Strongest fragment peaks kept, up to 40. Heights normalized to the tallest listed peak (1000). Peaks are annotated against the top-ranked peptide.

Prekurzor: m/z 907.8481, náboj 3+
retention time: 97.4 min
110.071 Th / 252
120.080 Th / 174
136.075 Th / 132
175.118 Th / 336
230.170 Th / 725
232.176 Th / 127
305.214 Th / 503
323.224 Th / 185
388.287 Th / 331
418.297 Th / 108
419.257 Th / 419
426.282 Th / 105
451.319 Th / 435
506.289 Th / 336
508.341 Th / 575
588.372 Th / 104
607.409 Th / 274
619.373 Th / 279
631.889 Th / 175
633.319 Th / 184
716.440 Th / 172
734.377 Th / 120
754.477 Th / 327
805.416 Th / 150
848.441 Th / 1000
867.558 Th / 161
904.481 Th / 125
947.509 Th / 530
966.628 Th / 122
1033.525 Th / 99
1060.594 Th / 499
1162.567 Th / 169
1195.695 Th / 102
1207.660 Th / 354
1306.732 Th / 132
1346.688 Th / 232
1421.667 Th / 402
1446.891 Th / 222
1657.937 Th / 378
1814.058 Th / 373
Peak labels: 175.12 y1 +R | 734.38 y7 | 805.42 y8 +A | 904.48 y9 +V | 1033.53 y10 +E | 1162.57 y11 +E | 1346.69 y13 +AL | 419.26 b1 +[TMTpro]-N | 426.28 b2++ +K[TMTpro] | 588.37 b5++ +PLN | 631.89 b6++ +S | 1446.89 b8 +LA | 305.21 whole tag
Candidate: [TMTpro]-NK[TMTpro]PLNSLALEEVAGLSSQSR (99%)
Modifications: a TMTpro tag on the N-terminus and a TMTpro tag on K2; Formula: C105[13C]14H203N29[15N]4O38; Theoretical neutral mass: 2720.5318 Da; Precursor error: -3.4 ppm; Cleavages seen: 12 of 19; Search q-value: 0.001; Species: Mus musculus; Precursor neutral mass: 2720.522 Da; Residues whose order the peaks leave open: P3-N5, G14-S19

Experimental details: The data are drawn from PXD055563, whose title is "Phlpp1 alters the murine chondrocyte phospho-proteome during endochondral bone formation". The sample was sourced from Mus musculus. The sample: material: chondrocytes; extract: total protein (unenriched); fraction: 12. Digestion enzyme: trypsin. Instrument used: Orbitrap Fusion Lumos.